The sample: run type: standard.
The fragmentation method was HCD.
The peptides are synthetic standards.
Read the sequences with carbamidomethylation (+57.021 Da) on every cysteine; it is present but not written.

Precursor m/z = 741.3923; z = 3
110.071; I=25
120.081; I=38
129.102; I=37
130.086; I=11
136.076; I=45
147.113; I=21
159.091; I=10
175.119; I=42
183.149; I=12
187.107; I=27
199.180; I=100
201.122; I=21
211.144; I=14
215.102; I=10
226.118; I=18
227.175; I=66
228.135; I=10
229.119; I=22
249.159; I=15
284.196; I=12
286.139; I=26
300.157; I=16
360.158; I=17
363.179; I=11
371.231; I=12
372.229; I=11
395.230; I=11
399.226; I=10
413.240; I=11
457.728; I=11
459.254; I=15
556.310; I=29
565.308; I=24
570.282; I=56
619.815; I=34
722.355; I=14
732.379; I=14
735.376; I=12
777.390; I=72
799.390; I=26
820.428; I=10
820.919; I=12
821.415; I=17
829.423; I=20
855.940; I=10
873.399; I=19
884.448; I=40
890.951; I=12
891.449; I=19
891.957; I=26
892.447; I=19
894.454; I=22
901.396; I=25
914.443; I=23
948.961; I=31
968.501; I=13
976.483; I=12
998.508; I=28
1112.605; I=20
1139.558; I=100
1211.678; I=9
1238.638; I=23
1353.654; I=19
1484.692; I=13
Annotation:
y_1: 175.119
y_4: 565.308
y_6: 777.390
y_7: 914.443
y_7++: 457.728
y_9: 1139.558
y_9++: 570.282
y_10: 1238.638
y_10++: 619.815
y_11: 1353.654
y_12: 1484.692
y_13++: 799.390
y_14++: 855.940
y_15++: 884.448
y_16++: 948.961
y_17++: 998.508
b_2: 227.175
b_15++: 829.423
b_15-H2O++: 820.428
b_15-NH3++: 820.919
b_16-NH3++: 894.454
a_2: 199.180
int. DV-CO: 187.107
int. VE-CO: 201.122
int. DV: 215.102
int. PQ: 226.118
int. VE: 229.119
int. GLL: 284.196
int. VEG: 286.139
int. EGL: 300.157
int. LMD: 360.158
int. PQH: 363.179
int. IVEG: 399.226
int. EGLL: 413.240
imm(H): 110.071
imm(F): 120.081
b_15-NH3++ isotope: 821.415
Matches:
1. LIVEGLLMDVPQHPDFKDR (99%)
Modifications: none
Formula: C100H160N26O29S
Theoretical neutral mass: 2221.1565 Da
Share of listed intensity explained: 69%
Bonds covered: 13 of 18
Order not shown by the fragments: P11-Q12, P14-D15, F16-D18